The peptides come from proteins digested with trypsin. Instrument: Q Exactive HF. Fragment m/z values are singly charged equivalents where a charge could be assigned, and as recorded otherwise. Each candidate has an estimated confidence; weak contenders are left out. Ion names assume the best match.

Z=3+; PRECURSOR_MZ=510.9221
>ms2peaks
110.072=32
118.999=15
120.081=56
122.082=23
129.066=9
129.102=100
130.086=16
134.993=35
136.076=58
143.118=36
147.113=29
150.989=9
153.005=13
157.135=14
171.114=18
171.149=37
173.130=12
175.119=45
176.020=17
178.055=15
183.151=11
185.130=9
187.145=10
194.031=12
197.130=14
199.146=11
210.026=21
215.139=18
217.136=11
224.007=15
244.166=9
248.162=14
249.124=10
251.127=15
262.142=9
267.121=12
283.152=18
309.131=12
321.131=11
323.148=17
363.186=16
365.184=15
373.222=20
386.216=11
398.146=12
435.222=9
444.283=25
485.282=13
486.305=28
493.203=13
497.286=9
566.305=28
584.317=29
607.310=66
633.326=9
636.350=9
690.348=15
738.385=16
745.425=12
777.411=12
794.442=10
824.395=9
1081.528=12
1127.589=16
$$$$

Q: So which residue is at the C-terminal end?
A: K, lysine.

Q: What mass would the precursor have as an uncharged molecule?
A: 1529.744 Da = 3 × (m/z − 1.00728).

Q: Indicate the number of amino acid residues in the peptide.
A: Number of residues: 13.

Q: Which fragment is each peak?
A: 147.113 y1, 262.142 y2, 363.186 y3, 607.310 y5, 171.114 b2, 777.411 b7, 129.102 y1-H2O, 130.086 y1-NH3, 690.348 y6-CH4SO, 1081.528 y9-CH4SO, 143.118 a2, 120.081 imm. F, 136.076 imm. Y

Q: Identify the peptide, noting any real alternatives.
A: VASKDYLM(+15.99)PFTDK [confident]

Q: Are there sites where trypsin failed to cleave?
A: 1 in total, after K4.

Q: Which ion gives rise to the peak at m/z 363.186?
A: The ion observed at m/z 363.186 is y3. It represents the last 3 residues (TDK), charge 1+.

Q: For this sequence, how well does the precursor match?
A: Compared with the calculated m/z (510.9218), the error amounts to +0.6 ppm.

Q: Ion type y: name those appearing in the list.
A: y1, y2, y3 and y5.